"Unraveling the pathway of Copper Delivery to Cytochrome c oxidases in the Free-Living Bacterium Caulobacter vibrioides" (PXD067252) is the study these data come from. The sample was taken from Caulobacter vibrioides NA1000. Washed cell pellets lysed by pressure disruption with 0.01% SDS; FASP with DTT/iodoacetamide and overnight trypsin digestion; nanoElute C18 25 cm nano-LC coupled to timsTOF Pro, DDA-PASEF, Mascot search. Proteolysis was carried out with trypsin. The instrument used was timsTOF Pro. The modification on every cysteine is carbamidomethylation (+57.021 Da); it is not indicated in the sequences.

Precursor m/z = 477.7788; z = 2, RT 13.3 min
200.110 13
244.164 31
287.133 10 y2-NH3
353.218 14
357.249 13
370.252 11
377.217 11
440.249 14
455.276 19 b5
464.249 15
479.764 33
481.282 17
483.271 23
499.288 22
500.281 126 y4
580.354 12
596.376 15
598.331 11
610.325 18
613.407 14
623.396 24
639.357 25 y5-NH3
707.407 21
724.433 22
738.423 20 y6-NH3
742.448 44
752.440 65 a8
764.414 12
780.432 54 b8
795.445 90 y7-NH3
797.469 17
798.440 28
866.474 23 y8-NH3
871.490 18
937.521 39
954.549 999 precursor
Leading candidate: AAGVRPVER
Conf.: 0.90
Cleavages seen: 2 of 8; Protein match: Circularly permuted ATP-grasp type 2 protein (CCNA_01674, A0A0H3C758); Species: Caulobacter vibrioides; Neutral mass: 953.543 Da